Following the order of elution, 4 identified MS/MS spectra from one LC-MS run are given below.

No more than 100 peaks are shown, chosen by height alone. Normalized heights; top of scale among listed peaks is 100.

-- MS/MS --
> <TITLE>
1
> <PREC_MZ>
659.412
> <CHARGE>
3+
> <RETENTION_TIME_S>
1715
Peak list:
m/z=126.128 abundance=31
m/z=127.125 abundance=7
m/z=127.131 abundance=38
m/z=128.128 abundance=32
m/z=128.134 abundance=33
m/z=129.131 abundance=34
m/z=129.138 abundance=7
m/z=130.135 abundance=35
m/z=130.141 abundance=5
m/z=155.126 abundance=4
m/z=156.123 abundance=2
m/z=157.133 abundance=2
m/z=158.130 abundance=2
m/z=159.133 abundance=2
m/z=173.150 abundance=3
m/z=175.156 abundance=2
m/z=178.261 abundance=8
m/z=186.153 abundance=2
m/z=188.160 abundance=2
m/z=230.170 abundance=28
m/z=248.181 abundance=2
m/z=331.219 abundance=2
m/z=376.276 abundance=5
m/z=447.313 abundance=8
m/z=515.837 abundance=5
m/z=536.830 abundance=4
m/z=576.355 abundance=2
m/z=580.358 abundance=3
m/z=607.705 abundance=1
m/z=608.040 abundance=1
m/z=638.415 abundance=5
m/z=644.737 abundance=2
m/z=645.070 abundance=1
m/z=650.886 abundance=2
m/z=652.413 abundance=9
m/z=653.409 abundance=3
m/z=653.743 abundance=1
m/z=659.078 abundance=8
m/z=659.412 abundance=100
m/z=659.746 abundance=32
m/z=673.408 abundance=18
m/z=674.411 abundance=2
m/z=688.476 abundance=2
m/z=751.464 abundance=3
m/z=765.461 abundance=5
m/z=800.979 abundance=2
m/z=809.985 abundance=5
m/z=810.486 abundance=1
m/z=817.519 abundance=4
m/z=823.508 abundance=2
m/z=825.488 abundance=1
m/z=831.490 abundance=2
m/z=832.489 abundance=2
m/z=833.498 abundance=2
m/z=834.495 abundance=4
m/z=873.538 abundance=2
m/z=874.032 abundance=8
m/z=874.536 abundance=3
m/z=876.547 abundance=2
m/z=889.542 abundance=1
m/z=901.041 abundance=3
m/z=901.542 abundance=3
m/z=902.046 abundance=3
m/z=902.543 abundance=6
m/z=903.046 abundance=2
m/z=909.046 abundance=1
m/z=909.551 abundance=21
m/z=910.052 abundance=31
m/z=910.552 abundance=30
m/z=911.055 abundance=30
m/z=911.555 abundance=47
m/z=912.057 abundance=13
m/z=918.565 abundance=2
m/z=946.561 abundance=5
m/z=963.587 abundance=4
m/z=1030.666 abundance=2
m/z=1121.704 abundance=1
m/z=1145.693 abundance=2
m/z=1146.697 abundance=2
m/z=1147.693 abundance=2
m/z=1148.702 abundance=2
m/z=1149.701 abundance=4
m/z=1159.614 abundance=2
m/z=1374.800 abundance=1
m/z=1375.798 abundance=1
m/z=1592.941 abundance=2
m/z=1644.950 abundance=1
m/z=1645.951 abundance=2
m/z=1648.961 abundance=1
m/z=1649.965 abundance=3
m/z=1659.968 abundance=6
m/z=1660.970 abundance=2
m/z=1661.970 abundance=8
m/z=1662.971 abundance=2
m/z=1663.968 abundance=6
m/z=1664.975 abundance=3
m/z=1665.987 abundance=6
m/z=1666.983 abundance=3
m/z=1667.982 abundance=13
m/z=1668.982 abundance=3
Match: (+229.16)-TK(+229.16)EEK(+229.16)PEAK(+229.16) 0.99
Calculated mass: 1975.2125 Da
Precursor neutral mass: 1975.214 Da
Order taken from the database: none
Fragment ions: 126.128 is reporter, 127.125 is reporter, 127.131 is reporter, 128.128 is reporter, 128.134 is reporter, 129.131 is reporter, 129.138 is reporter, 130.135 is reporter, 130.141 is reporter, 230.170 is intact tag, 331.219 is b1, 376.276 is y1, 447.313 is y2, 515.837 is y5++, 576.355 is y3, 580.358 is y6++, 652.413 is b5++, 659.412 is precursor+++, 659.746 is precursor+++ isotope, 673.408 is y4, 674.411 is y4 isotope, 688.476 is b2, 765.461 is b7++, 800.979 is b8++, 817.519 is b3, 823.508 is y8++, 918.565 is a4, 946.561 is b4, 1030.666 is y5

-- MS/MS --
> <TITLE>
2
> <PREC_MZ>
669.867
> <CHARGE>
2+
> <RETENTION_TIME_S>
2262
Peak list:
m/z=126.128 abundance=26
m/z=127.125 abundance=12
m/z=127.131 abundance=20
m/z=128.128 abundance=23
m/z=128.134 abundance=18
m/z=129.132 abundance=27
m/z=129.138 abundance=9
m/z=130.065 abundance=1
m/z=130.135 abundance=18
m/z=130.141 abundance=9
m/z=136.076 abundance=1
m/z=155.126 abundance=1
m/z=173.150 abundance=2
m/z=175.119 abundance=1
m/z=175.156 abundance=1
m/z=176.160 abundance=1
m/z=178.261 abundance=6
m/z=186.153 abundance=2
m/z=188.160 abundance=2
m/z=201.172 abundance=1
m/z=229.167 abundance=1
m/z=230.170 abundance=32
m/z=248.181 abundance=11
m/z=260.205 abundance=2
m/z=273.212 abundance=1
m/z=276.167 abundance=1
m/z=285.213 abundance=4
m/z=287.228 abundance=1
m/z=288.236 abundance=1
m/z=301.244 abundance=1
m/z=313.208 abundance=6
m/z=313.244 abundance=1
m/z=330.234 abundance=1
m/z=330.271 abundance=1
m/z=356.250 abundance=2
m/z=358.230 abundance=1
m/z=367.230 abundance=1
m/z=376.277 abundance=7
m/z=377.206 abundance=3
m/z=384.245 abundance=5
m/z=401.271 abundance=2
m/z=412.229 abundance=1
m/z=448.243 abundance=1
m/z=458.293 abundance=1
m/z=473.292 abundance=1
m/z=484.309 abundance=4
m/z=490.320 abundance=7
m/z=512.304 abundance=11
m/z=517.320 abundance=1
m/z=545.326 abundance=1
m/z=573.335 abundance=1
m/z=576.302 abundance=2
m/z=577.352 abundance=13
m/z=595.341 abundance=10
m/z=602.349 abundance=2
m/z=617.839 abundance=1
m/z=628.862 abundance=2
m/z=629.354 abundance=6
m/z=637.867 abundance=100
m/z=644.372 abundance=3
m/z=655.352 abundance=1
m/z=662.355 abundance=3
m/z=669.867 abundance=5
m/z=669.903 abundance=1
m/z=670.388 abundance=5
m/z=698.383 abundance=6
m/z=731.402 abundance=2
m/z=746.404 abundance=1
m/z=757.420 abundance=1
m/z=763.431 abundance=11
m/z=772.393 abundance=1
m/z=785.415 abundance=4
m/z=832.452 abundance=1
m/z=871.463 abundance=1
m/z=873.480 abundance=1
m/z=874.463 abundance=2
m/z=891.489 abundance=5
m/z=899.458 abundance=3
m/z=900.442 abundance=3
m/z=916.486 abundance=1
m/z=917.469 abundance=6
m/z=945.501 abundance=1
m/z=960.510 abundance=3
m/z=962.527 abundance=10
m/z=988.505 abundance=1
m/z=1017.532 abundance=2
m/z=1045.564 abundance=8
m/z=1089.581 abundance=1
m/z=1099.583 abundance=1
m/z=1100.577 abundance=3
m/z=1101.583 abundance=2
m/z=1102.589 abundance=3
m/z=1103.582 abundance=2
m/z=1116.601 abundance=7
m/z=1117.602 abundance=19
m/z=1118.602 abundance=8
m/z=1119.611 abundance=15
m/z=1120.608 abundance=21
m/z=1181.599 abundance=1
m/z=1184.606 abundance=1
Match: (+229.16)-M(+15.99)AQWSNK(+229.16) 0.99
Calculated mass: 1337.7168 Da
Precursor neutral mass: 1337.719 Da
Order taken from the database: none
Fragment ions: 126.128 is reporter, 127.125 is reporter, 127.131 is reporter, 128.128 is reporter, 128.134 is reporter, 129.132 is reporter, 129.138 is reporter, 130.135 is reporter, 130.141 is reporter, 230.170 is intact tag, 376.277 is y1, 377.206 is b1, 384.245 is b2-CH4SO, 448.243 is b2, 473.292 is y2-NH3, 490.320 is y2, 512.304 is b3-CH4SO, 576.302 is b3, 577.352 is y3, 637.867 is precursor-CH4SO++, 669.867 is precursor++, 698.383 is b4-CH4SO, 746.404 is y4-NH3, 763.431 is y4, 785.415 is b5-CH4SO, 873.480 is y5-H2O, 874.463 is y5-NH3, 891.489 is y5, 899.458 is b6-CH4SO, 945.501 is y6-NH3, 962.527 is y6

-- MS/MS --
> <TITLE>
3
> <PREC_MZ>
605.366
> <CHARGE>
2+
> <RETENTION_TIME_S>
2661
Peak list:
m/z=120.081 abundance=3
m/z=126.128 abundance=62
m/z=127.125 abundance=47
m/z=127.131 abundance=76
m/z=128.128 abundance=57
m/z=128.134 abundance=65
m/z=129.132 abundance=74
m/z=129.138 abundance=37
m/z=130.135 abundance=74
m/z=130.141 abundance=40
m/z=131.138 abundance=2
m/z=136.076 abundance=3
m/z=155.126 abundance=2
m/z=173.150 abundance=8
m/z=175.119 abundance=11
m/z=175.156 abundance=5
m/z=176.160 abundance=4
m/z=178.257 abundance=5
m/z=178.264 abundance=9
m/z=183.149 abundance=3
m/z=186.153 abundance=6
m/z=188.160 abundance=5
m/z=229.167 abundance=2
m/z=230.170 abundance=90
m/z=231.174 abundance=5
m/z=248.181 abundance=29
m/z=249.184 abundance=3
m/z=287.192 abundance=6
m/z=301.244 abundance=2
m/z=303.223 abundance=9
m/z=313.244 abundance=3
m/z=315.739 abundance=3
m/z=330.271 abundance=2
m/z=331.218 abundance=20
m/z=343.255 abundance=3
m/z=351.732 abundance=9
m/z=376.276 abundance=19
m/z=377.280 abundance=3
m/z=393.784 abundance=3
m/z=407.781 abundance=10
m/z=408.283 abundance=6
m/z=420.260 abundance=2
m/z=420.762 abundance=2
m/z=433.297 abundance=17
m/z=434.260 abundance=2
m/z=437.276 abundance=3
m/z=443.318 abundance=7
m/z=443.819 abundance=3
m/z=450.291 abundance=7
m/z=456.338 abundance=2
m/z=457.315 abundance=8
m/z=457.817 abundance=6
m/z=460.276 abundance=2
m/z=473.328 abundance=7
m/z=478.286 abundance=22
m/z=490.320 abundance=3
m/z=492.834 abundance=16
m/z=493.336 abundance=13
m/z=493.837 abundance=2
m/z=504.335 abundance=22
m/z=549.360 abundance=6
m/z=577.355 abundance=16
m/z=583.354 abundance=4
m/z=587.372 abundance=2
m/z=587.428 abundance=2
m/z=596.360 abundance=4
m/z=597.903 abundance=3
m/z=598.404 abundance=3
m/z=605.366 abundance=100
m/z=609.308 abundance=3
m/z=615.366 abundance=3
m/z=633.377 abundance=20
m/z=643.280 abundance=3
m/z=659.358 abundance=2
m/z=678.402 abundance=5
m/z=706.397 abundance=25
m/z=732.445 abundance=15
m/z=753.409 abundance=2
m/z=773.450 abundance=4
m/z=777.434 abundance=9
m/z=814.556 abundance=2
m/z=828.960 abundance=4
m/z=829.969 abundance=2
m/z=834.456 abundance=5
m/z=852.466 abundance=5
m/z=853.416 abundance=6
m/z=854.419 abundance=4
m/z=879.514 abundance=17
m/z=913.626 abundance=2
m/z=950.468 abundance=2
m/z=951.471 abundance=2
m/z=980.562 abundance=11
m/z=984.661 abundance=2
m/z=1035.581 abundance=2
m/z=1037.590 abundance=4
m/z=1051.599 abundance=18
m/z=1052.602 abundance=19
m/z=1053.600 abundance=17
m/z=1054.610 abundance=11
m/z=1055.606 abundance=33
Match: (+229.16)-TFVEAGK(+229.16) 0.99
Calculated mass: 1208.7171 Da
Organism: Cricetulus griseus
Precursor neutral mass: 1208.717 Da
Order taken from the database: none
Fragment ions: 120.081 is imm(F), 126.128 is reporter, 127.125 is reporter, 127.131 is reporter, 128.128 is reporter, 128.134 is reporter, 129.132 is reporter, 129.138 is reporter, 130.135 is reporter, 130.141 is reporter, 131.138 is reporter, 230.170 is intact tag, 231.174 is intact tag isotope, 303.223 is a1, 331.218 is b1, 376.276 is y1, 377.280 is y1 isotope, 433.297 is y2, 450.291 is a2, 460.276 is b2-H2O, 478.286 is b2, 504.335 is y3, 549.360 is a3, 577.355 is b3, 596.360 is precursor-H2O++, 605.366 is precursor++, 615.366 is y4-H2O, 633.377 is y4, 678.402 is a4, 706.397 is b4, 732.445 is y5, 777.434 is b5, 834.456 is b6, 879.514 is y6

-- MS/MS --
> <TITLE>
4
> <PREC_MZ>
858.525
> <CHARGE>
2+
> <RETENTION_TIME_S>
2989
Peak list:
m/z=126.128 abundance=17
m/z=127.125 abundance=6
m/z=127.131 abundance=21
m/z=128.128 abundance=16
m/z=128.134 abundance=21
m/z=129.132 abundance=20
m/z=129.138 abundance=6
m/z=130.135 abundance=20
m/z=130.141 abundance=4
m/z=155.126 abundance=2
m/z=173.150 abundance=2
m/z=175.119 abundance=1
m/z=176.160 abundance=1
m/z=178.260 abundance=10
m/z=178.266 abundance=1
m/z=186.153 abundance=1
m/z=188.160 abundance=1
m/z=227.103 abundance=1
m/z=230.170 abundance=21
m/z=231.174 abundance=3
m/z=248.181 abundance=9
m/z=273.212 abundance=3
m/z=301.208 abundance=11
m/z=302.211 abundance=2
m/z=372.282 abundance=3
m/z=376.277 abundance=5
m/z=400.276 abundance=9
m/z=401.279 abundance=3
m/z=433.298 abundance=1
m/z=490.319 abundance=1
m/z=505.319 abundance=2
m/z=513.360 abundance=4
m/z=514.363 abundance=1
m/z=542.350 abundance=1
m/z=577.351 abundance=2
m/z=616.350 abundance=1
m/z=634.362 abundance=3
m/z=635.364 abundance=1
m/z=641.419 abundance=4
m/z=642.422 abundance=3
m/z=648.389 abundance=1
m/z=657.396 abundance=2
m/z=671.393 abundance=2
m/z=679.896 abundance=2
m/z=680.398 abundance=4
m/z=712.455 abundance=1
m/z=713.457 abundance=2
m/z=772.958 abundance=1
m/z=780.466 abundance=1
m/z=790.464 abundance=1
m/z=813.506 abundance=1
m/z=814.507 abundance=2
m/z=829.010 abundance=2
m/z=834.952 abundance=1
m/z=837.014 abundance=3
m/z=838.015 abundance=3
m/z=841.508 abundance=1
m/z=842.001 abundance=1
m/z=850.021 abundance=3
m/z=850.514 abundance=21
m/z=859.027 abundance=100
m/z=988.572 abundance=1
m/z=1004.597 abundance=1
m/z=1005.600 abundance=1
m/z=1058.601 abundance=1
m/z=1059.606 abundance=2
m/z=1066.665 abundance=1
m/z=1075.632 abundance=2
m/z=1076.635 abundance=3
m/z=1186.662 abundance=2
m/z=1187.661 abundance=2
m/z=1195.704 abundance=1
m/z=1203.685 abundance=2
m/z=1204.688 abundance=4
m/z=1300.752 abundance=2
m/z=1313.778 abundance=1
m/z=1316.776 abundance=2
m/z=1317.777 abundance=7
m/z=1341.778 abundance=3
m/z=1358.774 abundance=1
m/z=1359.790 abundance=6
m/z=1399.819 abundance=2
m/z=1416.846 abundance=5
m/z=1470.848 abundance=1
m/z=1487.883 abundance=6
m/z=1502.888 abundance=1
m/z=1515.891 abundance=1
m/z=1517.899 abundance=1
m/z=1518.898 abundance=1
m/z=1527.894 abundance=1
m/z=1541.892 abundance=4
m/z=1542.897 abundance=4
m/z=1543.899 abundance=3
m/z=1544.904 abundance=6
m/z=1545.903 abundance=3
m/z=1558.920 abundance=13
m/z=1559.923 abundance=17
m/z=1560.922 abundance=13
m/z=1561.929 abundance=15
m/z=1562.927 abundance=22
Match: (+229.16)-AVLQATLREEK(+229.16) 0.99
Calculated mass: 1715.0347 Da
Precursor neutral mass: 1715.035 Da
Order taken from the database: none
Fragment ions: 126.128 is reporter, 127.125 is reporter, 127.131 is reporter, 128.128 is reporter, 128.134 is reporter, 129.132 is reporter, 129.138 is reporter, 130.135 is reporter, 130.141 is reporter, 230.170 is intact tag, 231.174 is intact tag isotope, 273.212 is a1, 301.208 is b1, 302.211 is b1 isotope, 372.282 is a2, 376.277 is y1, 400.276 is b2, 401.279 is b2 isotope, 505.319 is y2, 513.360 is b3, 514.363 is b3 isotope, 616.350 is y3-H2O, 634.362 is y3, 635.364 is y3 isotope, 641.419 is b4, 642.422 is b4 isotope, 712.455 is b5, 790.464 is y4, 813.506 is b6, 1004.597 is y6, 1058.601 is y7-NH3, 1075.632 is y7, 1186.662 is y8-NH3, 1187.661 is y8-NH3 isotope, 1203.685 is y8, 1316.776 is y9

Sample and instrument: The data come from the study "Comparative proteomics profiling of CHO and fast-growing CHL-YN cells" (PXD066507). Source species: Cricetulus griseus. The study compares the proteomes of antibody-producing Chinese hamster lung (CHL-YN) cells, antibody-producing CHO-K1 cells and Chinese hamster lung tissue. The aim is to find which features of the fast-growing CHL-YN host come from the tissue and which are unique to the cell line. Biological triplicates of each group were TMT10plex-labelled, pooled and fractionated into 24 fractions, so each run holds all groups. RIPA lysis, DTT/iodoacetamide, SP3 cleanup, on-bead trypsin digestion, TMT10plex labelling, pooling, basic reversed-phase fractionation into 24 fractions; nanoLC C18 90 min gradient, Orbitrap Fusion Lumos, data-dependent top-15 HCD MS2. Sample details: tmt channels: CHO-K1-IgG cells, CHL-YN-IgG cells, lung tissue (triplicates); fraction: 12. Protein digestion was performed with trypsin. Acquisition details: instrument Orbitrap Fusion Lumos, fragmentation HCD.